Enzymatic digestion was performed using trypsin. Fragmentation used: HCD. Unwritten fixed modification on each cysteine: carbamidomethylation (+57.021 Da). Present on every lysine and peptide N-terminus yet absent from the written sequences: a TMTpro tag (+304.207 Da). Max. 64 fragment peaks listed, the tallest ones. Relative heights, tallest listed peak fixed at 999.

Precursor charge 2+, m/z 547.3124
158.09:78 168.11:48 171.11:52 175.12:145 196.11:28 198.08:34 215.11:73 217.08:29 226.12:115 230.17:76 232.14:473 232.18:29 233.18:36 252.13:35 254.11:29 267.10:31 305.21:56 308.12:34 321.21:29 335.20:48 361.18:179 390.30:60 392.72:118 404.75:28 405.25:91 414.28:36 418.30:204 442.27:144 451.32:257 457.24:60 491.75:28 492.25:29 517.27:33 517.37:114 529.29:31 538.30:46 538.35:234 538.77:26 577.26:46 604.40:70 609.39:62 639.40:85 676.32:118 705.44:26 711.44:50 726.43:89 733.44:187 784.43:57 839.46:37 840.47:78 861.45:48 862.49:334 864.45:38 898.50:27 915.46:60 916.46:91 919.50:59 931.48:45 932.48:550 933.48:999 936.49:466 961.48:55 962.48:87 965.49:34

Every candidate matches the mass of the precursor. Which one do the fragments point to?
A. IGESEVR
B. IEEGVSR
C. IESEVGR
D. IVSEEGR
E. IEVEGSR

D - IVSEEGR.

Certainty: 90%
Could also be: LVSEEGR 10%
Peak assignments for the leading candidate: 158.09 [y1-NH3], 175.12 [y1], 215.11 [y2-NH3], 232.14 [y2], 305.21 [tag ion], 361.18 [y3], 390.30 [a1], 418.30 [b1], 517.37 [b2], 538.30 [precursor-H2O 2+], 577.26 [y5], 604.40 [b3], 676.32 [y6], 705.44 [a4], 733.44 [b4], 862.49 [b5], 919.50 [b6]